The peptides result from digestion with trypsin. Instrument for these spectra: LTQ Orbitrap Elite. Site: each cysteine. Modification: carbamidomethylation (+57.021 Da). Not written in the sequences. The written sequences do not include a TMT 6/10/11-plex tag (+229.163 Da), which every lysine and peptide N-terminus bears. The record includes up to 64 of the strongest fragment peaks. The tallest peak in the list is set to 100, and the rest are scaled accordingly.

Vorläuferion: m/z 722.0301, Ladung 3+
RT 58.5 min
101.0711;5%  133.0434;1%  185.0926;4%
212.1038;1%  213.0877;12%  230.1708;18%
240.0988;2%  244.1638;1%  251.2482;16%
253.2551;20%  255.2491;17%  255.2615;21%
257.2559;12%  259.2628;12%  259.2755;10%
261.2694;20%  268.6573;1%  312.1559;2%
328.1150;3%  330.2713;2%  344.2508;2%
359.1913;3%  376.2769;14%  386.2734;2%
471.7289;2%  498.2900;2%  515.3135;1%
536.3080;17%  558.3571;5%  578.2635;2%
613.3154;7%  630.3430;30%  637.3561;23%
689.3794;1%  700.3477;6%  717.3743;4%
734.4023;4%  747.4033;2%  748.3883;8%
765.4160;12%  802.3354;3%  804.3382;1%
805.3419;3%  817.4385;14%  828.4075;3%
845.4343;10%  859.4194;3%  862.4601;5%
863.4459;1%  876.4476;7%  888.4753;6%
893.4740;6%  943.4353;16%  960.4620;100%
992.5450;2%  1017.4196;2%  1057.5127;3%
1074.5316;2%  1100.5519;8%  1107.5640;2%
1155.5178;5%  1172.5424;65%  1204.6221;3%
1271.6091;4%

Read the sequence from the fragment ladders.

Since the precursor at m/z 722.0301 has charge 3+, its neutral mass is 2163.068 Da.

y series (read from the C-terminus; start 19.018, water plus a proton):
y1 376.2769: +357.2591 = K(+229.16)
y2 536.3080: +160.0311 = C(+57.02)
y3 637.3561: +101.0481 = T
y4 765.4160: +128.0599 = Q
y5 893.4740: +128.0580 = Q
y6 992.5450: +99.0710 = V
y7 1107.5640: +115.0190 = D
y8 1204.6221: +97.0581 = P
Last y -> MH+ (whole peptide): 959.45 = residues left unassigned

b ions: N-terminus first, starting mass one proton (1.007):
b1 386.2734: +385.2661 = R with the terminal +229.16
b2 515.3135: +129.0401 = E
b3 630.3430: +115.0295 = D
b4 717.3743: +87.0313 = S
b5 845.4343: +128.0600 = Q
b6 960.4620: +115.0277 = D
b7 1057.5127: +97.0507 = P
b8 1172.5424: +115.0297 = D
b9 1271.6091: +99.0667 = V

The matched peptide reads REDSQDPDVQQTCK and has a calculated mass of 2163.063 Da.

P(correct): 0.99
Assignments: 101.0711 imm(Q) | 133.0434 imm(C(cam)) | 185.0926 internal-DP-CO | 213.0877 internal-DP | 230.1708 tag ion | 268.6573 y2²⁺ | 312.1559 internal-PDV | 328.1150 internal-DPD | 359.1913 b4²⁺ | 376.2769 y1 | 386.2734 b1 | 471.7289 b6-H2O²⁺ | 498.2900 b2-NH3 | 515.3135 b2 | 536.3080 y2 | 578.2635 b8-NH3²⁺ | 613.3154 b3-NH3 | 630.3430 b3 | 637.3561 y3 | 689.3794 a4 | 717.3743 b4 | 747.4033 y4-H2O | 748.3883 y4-NH3 | 765.4160 y4 | 817.4385 a5 | 828.4075 b5-NH3 | 845.4343 b5 | 876.4476 y5-NH3 | 893.4740 y5 | 943.4353 b6-NH3 | 960.4620 b6 | 992.5450 y6 | 1057.5127 b7 | 1107.5640 y7 | 1155.5178 b8-NH3 | 1172.5424 b8 | 1204.6221 y8 | 1271.6091 b9